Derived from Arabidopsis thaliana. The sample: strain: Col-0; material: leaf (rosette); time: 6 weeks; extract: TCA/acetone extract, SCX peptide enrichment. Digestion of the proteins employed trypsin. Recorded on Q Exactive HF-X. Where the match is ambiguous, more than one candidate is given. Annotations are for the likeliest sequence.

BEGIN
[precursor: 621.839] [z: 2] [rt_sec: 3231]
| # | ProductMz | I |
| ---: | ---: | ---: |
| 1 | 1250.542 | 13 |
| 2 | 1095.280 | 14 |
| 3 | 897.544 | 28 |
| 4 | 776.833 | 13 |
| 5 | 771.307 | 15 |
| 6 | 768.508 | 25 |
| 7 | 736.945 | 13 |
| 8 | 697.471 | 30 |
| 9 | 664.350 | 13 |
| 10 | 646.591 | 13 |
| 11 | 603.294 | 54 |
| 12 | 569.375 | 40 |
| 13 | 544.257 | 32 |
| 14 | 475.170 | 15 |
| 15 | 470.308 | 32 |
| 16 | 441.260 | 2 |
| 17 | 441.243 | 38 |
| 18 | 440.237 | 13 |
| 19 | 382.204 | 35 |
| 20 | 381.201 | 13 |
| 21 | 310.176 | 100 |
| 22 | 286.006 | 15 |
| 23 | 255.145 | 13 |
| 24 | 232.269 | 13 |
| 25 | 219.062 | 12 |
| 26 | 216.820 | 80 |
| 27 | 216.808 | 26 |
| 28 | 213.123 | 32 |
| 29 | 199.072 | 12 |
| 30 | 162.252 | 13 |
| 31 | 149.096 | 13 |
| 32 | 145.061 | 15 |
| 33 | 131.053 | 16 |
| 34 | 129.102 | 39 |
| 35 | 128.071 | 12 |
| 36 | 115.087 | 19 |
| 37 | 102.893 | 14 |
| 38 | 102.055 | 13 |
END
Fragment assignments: y4 = 470.31, y5 +V = 569.38, y6 +K = 697.47, y7 +A = 768.51, y8 +E = 897.54, b4 = 475.17, y2-NH3 = 255.15, b2-H2O = 199.07, a1 = 102.06
Proposed peptides: {"[Acetyl]-SSEEAKVVVPR": 0.99}
Elemental formula: C53H91N15O19
Monoisotopic mass: 1241.6616 Da
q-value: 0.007